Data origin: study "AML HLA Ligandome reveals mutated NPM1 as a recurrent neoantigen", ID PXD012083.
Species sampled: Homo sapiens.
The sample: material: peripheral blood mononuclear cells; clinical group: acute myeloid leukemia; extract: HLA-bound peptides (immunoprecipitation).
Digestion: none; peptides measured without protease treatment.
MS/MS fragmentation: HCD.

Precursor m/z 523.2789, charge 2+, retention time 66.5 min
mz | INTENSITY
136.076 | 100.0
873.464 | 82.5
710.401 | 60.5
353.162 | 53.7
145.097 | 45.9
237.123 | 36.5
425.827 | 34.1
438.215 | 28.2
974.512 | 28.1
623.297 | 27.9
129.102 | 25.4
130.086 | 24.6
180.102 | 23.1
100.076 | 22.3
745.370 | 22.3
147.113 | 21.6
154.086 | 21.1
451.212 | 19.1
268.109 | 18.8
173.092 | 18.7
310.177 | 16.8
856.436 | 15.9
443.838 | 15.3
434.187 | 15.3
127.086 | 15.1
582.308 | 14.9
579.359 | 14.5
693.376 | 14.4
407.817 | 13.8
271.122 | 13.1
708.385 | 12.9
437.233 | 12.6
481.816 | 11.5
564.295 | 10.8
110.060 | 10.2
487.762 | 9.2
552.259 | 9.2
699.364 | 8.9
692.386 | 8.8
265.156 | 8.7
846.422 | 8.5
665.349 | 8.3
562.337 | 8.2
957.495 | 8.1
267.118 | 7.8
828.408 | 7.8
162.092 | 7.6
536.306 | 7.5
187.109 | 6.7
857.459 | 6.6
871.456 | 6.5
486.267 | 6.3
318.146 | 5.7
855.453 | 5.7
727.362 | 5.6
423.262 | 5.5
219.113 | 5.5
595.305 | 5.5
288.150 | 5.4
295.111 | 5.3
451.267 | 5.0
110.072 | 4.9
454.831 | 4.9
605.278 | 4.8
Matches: {"ATYMRIYK": "99%"}
Modified residues: none
Share of listed intensity explained: 55%
Cleavages seen: 7 of 7
Residues whose order the peaks leave open: none
Marked peaks: 147.113 (y1), 310.177 (y2), 423.262 (y3), 579.359 (y4), 710.401 (y5), 873.464 (y6), 437.233 (y6++), 974.512 (y7), 487.762 (y7++), 173.092 (b2), 623.297 (b5), 129.102 (y1-H2O), 130.086 (y1-NH3), 562.337 (y4-NH3), 693.376 (y5-NH3), 856.436 (y6-NH3), 957.495 (y7-NH3), 318.146 (b3-H2O), 605.278 (b5-H2O), 145.097 (a2), 595.305 (a5), 267.118 (int(YM-CO)), 288.150 (int(MR)), 295.111 (int(YM)), 451.212 (int(YMR)), 552.259 (int(TYMR)), 564.295 (int(YMRI)), 136.076 (imm(Y))